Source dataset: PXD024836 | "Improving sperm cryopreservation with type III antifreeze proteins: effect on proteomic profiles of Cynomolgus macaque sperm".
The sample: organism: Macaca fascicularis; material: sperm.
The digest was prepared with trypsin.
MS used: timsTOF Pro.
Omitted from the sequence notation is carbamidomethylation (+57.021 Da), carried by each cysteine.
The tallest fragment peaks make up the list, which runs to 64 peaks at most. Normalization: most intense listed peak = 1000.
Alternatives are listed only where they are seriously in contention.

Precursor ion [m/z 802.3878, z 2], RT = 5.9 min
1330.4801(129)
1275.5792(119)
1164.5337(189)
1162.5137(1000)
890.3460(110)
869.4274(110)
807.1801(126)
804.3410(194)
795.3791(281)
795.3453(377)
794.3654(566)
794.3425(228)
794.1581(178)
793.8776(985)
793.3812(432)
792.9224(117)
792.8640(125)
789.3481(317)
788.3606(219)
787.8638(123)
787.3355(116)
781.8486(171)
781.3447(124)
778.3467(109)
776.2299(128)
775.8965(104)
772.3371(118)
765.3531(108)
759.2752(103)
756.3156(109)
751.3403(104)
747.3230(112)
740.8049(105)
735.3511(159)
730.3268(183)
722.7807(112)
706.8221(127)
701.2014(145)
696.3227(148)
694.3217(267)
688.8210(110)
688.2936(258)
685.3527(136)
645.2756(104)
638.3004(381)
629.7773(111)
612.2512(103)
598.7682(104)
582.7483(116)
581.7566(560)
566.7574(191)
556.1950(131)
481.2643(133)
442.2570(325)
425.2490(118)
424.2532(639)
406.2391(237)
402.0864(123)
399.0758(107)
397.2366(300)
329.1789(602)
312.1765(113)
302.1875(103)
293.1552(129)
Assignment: QVTIPSQDQEHGHK [low, 55%]; alternatively other [low, 45%]
Assigned peaks:
1330.4801(129) none
1275.5792(119) none
1164.5337(189) none
1162.5137(1000) y10
890.3460(110) none
869.4274(110) b8
807.1801(126) none
804.3410(194) none
795.3791(281) none
795.3453(377) none
794.3654(566) none
794.3425(228) none
794.1581(178) none
793.8776(985) precursor-NH3^2
793.3812(432) precursor-H2O^2
792.9224(117) none
792.8640(125) none
789.3481(317) none
788.3606(219) none
787.8638(123) none
787.3355(116) none
781.8486(171) none
781.3447(124) none
778.3467(109) none
776.2299(128) none
775.8965(104) none
772.3371(118) none
765.3531(108) none
759.2752(103) none
756.3156(109) none
751.3403(104) none
747.3230(112) none
740.8049(105) none
735.3511(159) y6
730.3268(183) none
722.7807(112) none
706.8221(127) none
701.2014(145) none
696.3227(148) none
694.3217(267) none
688.8210(110) y12^2
688.2936(258) none
685.3527(136) none
645.2756(104) none
638.3004(381) y11^2
629.7773(111) none
612.2512(103) none
598.7682(104) none
582.7483(116) none
581.7566(560) y10^2
566.7574(191) none
556.1950(131) none
481.2643(133) none
442.2570(325) b4
425.2490(118) none
424.2532(639) b4-H2O
406.2391(237) none
402.0864(123) none
399.0758(107) none
397.2366(300) none
329.1789(602) b3
312.1765(113) none
302.1875(103) none
293.1552(129) none